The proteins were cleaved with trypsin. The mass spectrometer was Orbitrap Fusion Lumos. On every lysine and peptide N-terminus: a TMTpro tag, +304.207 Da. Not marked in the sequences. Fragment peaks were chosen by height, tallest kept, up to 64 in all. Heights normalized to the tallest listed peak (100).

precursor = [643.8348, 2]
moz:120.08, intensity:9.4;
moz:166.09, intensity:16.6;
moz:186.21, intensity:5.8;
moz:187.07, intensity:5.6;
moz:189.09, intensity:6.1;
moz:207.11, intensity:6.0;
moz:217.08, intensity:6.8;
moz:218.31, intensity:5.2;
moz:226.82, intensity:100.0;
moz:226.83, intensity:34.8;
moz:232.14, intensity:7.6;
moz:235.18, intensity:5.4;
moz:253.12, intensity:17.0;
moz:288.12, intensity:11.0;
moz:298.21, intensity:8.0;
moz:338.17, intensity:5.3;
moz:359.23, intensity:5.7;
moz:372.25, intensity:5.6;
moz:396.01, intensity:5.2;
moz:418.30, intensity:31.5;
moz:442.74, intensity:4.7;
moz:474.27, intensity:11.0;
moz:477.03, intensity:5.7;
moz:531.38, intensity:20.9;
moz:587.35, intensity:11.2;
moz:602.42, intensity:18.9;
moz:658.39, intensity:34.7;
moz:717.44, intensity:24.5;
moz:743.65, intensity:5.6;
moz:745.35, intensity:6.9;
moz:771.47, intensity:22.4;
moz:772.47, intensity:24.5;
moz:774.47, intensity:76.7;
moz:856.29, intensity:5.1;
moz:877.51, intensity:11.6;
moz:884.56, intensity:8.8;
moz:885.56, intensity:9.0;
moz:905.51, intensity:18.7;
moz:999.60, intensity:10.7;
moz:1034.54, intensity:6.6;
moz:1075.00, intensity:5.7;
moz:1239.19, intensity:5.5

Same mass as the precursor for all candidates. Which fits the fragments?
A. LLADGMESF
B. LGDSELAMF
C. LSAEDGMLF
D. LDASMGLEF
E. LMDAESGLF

A, which is LLADGMESF.

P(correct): 0.99
Ion assignments: y_1 = 166.09, y_2 = 253.12, b_1 = 418.30, b_2 = 531.38, b_3 = 602.42, b_4 = 717.44, b_5 = 774.47, b_6 = 905.51, b_7 = 1034.54, a_6 = 877.51, F immonium = 120.08